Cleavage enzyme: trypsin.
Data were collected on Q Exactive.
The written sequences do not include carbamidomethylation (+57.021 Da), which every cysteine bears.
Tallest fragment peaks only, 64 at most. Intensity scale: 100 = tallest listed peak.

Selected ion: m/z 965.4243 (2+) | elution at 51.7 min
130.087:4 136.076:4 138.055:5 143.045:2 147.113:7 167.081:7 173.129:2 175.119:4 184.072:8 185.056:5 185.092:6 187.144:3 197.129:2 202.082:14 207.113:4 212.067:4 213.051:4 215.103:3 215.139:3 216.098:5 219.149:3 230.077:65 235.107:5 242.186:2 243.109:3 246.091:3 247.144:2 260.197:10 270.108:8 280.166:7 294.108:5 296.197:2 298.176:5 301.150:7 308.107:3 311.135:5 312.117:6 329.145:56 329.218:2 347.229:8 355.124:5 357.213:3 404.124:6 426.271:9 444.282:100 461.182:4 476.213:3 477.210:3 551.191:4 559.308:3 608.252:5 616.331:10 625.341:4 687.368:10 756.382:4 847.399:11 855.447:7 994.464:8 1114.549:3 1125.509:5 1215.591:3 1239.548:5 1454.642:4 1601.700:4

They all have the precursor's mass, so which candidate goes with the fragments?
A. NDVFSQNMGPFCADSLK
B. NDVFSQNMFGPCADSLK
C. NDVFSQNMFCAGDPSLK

C fits best. Ion types: b and y; matched: 11 for A, 12 for B and 16 for C.

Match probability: 0.99
Fragment assignments:
- 130.09: y1-17
- 147.11: y1
- 167.08: PS-18 internal
- 185.09: PS internal
- 202.08: a2
- 207.11: FS-28 internal
- 212.07: b2-18
- 213.05: b2-17
- 215.10: DV internal
- 216.10: SQ internal
- 219.15: VF-28 internal
- 230.08: b2
- 235.11: FS internal
- 242.19: y2-18
- 243.11: QN internal
- 246.09: NM internal
- 247.14: VF internal
- 260.20: y2
- 270.11: GDP internal
- 280.17: PSL-18 internal
- 298.18: PSL internal
- 301.15: a3
- 308.11: FC internal
- 311.14: b3-18
- 312.12: b3-17
- 329.15: b3
- 329.22: y3-18
- 347.23: y3
- 404.12: CAGD internal
- 426.27: y4-18
- 444.28: y4
- 461.18: SQNM internal
- 476.21: b4
- 477.21: FSQN internal
- 559.31: y5
- 616.33: y6
- 687.37: y7
- 847.40: y8
- 994.46: y9
- 1125.51: y10
- 1239.55: y11
- 1454.64: y13
- 1601.70: y14